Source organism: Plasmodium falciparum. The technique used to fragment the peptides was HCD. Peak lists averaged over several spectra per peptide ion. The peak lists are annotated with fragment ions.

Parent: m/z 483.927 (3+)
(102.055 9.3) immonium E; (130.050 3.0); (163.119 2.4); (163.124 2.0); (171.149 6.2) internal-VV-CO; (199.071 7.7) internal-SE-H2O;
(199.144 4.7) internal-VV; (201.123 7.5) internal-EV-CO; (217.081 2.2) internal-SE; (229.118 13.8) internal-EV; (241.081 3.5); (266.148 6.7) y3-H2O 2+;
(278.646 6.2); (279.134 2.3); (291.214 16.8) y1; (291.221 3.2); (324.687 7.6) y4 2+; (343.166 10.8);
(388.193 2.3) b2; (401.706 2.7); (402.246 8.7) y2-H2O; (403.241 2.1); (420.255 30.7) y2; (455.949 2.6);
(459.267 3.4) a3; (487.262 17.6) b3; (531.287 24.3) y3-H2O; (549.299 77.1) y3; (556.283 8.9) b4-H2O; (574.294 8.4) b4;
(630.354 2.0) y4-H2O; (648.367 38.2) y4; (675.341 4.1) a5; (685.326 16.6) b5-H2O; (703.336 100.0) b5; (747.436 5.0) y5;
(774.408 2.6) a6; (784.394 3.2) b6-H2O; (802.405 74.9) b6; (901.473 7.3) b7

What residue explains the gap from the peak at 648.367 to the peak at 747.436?
It works out to 99.069, which fits valine (V) (residue mass 99.068).

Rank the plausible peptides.
(+144.10)-ENVSEVVEEK(+144.10)
How sure: confident, 99%

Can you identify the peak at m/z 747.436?
m/z 747.436, ion y5, the last 5 residues (VVEEK), charge 1+.